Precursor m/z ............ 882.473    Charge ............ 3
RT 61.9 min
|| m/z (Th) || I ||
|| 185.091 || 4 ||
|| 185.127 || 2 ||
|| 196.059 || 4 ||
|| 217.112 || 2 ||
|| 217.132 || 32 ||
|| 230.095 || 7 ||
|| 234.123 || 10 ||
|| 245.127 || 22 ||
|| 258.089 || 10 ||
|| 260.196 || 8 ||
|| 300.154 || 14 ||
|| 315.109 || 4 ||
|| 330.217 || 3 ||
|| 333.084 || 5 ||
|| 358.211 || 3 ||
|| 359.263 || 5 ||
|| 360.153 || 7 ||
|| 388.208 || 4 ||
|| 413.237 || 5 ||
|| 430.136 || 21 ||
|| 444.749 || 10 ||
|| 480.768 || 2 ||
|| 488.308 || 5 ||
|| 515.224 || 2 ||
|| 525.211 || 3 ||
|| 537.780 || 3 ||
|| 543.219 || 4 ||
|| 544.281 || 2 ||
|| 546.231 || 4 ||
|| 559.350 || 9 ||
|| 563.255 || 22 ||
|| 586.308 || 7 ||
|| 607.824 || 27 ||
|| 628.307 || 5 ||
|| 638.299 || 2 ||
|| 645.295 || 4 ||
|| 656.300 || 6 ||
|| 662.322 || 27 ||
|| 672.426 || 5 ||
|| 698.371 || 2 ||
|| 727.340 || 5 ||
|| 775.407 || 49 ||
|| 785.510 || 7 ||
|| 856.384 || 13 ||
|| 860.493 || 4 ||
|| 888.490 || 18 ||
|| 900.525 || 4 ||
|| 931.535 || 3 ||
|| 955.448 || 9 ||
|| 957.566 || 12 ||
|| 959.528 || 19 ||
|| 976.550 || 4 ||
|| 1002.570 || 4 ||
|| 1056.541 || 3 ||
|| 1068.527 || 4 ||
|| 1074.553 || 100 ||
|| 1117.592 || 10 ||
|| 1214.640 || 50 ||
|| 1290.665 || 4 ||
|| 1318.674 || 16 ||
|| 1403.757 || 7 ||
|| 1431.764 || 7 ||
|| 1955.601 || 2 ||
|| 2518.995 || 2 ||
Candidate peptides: {"[+57.0215]-SRFDVILADPFIPC[+57.0215]GDLLAEVLK": 0.70}
Neutral mass: 2644.397 Da
Annotated peaks: {"int(LA)": 185.13, "int(PF-CO)": 217.13, "int(PC[+57.0215]-CO)": 230.10, "int(PF)": 245.13, "int(PC[+57.0215])": 258.09, "y2": 260.20, "int(LAD)": 300.15, "int(PC[+57.0215]G)": 315.11, "int(C[+57.0215]GD)": 333.08, "int(PFI)": 358.21, "y3": 359.26, "int(DPF)": 360.15, "b6++": 388.21, "int(ILAD)": 413.24, "int(PC[+57.0215]GD)": 430.14, "b7++": 444.75, "y4": 488.31, "b9++": 537.78, "int(PC[+57.0215]GDL)": 543.22, "b4-NH3": 546.23, "b4": 563.26, "b10++": 586.31, "y11++": 607.82, "b5-NH3": 645.30, "b5": 662.32, "y6": 672.43, "b6": 775.41, "y7": 785.51, "a7": 860.49, "b7": 888.49, "a8": 931.54, "y9": 957.57, "b8": 959.53, "b9-H2O": 1056.54, "b9": 1074.55, "y10": 1117.59, "y11": 1214.64, "b11": 1318.67, "a12": 1403.76, "b12": 1431.76}

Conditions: The sample: genotype: wild type. Proteins were proteolysed with trypsin. The experiment used HCD for fragmentation.